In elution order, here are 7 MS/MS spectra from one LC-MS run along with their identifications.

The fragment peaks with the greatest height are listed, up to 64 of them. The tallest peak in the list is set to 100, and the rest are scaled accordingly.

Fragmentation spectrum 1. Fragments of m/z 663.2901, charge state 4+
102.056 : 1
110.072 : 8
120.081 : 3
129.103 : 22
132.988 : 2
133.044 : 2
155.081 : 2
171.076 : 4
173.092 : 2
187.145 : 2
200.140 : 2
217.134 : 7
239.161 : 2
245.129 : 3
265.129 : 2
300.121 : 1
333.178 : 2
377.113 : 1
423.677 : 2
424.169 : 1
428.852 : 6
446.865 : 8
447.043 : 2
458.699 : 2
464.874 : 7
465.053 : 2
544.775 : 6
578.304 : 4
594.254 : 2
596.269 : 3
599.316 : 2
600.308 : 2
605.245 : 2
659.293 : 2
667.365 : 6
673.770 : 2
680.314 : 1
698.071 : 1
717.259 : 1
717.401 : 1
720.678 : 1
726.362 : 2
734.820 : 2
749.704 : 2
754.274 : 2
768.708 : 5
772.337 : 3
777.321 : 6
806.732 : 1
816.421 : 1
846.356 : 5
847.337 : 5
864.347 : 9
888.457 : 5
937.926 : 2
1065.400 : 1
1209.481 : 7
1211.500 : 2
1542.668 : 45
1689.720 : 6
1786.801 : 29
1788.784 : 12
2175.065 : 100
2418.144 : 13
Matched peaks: y3 (333.178) | y5 (594.254) | y6 (754.274) | y11 (1209.481) | y11++ (605.245) | y12++ (673.770) | y14 (1542.668) | y15 (1689.720) | y16 (1786.801) | y16+++ (596.269) | b2 (200.140) | b7 (777.321) | b8 (864.347) | b8-H2O (846.356) | b8-NH3 (847.337) | b8-H2O++ (423.677) | b8-NH3++ (424.169) | internal SC[+57.0215]E (377.113) | internal PFPVH (578.304) | immonium E (102.056) | immonium H (110.072) | immonium F (120.081) | immonium C(cam) (133.044)
Matches:
* AKSC[+57.0215]ESNSPFPVHPGTAEC[+57.0215]C[+57.0215]TKEG: 90%

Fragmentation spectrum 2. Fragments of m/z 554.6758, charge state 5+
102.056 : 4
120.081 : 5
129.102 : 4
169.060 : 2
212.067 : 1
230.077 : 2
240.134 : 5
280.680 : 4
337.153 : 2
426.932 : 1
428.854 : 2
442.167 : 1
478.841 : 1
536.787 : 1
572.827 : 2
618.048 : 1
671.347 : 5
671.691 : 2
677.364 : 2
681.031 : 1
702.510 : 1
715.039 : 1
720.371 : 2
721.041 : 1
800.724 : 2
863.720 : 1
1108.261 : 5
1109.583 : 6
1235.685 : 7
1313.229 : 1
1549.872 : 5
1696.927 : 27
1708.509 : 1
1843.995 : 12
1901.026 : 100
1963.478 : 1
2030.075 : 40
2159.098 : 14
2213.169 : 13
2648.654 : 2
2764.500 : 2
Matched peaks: y4++ (280.680) | y10 (1235.685) | y13 (1549.872) | y14 (1696.927) | y15 (1843.995) | y16 (1901.026) | y17 (2030.075) | y17+++ (677.364) | y18 (2159.098) | y18+++ (720.371) | b2 (169.060) | a3 (240.134) | internal ND (230.077) | immonium E (102.056) | immonium F (120.081)
Matches:
* [-17.0265]-QGVNDNEEGFFSARGHRPLDKKRE: 90%

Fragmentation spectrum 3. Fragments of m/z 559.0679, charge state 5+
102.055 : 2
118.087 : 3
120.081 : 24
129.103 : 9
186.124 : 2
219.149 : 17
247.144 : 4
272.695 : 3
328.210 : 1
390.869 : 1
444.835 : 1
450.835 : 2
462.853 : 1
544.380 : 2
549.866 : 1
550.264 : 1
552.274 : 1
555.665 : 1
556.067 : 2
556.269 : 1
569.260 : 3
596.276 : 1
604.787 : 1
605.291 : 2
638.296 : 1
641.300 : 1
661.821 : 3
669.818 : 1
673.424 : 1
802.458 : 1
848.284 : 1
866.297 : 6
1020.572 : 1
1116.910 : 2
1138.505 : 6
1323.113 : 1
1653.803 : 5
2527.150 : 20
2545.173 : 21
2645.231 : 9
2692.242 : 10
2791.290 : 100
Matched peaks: y1 (118.087) | y5 (544.380) | y5++ (272.695) | y6 (673.424) | y9 (1020.572) | y14 (1653.803) | y21 (2545.173) | b2 (247.144) | b9 (1138.505) | y6-H2O++ (328.210) | y21-H2O (2527.150) | a2 (219.149) | precursor-NH3^5 (555.665) | immonium E (102.055) | immonium F (120.081)
Matches:
* FVEKC[+57.0215]C[+57.0215]KADDKETC[+57.0215]FAEEGKKLV: 90%

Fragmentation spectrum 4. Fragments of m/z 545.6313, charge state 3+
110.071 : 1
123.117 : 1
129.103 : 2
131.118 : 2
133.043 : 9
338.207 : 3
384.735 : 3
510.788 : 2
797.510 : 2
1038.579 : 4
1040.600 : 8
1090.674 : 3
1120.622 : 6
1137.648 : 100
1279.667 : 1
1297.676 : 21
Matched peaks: y7 (797.510) | y10 (1040.600) | y11 (1137.648) | y12 (1297.676) | b3 (338.207) | y11-NH3 (1120.622) | y12-H2O (1279.667) | immonium C(cam) (133.043)
Matches:
* [-17.0265]-QLLC[+57.0215]PGGEAPRARKV: 90%

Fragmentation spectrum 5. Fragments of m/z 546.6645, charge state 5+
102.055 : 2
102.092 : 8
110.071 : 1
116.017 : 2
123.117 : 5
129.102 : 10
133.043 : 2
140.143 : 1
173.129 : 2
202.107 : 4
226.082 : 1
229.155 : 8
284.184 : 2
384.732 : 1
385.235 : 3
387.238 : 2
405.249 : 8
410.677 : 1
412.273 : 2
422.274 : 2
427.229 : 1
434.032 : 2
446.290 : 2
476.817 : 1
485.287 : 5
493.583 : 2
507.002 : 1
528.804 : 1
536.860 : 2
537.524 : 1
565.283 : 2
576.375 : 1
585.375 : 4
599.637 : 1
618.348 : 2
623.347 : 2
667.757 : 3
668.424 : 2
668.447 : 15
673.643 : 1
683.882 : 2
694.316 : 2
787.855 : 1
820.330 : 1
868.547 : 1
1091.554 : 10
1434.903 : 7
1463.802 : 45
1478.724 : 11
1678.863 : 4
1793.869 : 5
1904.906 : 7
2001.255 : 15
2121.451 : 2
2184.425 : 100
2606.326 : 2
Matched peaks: y2 (229.155) | y12 (1478.724) | y12+++ (493.583) | y14 (1678.863) | y15 (1793.869) | b3 (405.249) | b4 (565.283) | b5 (694.316) | y16-NH3 (1904.906) | b3-H2O (387.238) | immonium E (102.055) | immonium C(cam) (133.043)
Matches:
* KYIC[+57.0215]ENQDSISSKLKEC[+57.0215]C[+57.0215]EKPL: 90%

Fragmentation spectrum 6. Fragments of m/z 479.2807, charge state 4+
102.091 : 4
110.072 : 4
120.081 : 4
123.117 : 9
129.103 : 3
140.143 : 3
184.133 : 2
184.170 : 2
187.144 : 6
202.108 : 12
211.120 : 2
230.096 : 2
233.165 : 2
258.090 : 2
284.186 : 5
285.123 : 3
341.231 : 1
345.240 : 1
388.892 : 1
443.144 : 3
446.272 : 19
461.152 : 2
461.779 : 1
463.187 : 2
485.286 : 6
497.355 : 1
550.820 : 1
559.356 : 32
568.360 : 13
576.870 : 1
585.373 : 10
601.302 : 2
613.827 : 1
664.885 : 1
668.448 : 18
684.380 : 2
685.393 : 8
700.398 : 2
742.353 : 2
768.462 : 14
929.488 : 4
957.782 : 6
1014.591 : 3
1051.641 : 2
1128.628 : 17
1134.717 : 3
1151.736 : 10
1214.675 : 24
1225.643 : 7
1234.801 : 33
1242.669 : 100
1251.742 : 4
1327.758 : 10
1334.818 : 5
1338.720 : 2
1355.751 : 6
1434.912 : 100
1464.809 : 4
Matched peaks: y4 (446.272) | y5 (559.356) | b8 (1014.591) | b9 (1128.628) | b10 (1242.669) | b11 (1355.751) | b10-NH3 (1225.643) | b11-NH3 (1338.720) | a2 (233.165) | a10 (1214.675) | a11 (1327.758) | internal LAR (341.231) | immonium F (120.081)
Matches:
* LFIRREQANNILARVT: 90%

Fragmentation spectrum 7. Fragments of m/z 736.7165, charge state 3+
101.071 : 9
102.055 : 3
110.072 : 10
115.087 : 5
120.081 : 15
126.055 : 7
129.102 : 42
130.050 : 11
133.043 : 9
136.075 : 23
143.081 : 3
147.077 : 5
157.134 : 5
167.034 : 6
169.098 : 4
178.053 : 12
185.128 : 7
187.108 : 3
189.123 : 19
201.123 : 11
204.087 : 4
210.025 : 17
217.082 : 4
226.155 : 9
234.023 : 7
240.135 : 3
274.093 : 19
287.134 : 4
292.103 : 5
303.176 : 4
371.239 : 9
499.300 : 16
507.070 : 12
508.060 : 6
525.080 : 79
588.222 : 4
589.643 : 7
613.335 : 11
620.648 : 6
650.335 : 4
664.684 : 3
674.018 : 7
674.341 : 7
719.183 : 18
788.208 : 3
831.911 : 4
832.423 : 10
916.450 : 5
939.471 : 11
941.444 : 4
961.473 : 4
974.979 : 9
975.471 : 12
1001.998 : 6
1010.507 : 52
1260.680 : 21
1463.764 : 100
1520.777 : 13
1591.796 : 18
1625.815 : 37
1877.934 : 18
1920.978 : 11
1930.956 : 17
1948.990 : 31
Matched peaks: y2 (189.123) | b13 (1520.777) | b14 (1591.796) | b17 (1877.934) | b17++ (939.471) | b18 (1948.990) | b18++ (974.979) | b19++ (1010.507) | b2-H2O (240.135) | b18-H2O (1930.956) | b19-NH3++ (1001.998) | a18 (1920.978) | internal ASQ (287.134) | immonium Q (101.071) | immonium E (102.055) | immonium F (120.081) | immonium C(cam) (133.043)
Matches:
* KETC[+57.0215]FAEEGKKLVAASQAALG: 90%

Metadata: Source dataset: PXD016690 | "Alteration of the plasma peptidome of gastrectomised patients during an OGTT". The sample was prepared from Homo sapiens. Undigested sample; no protease applied. The data come from Q Exactive.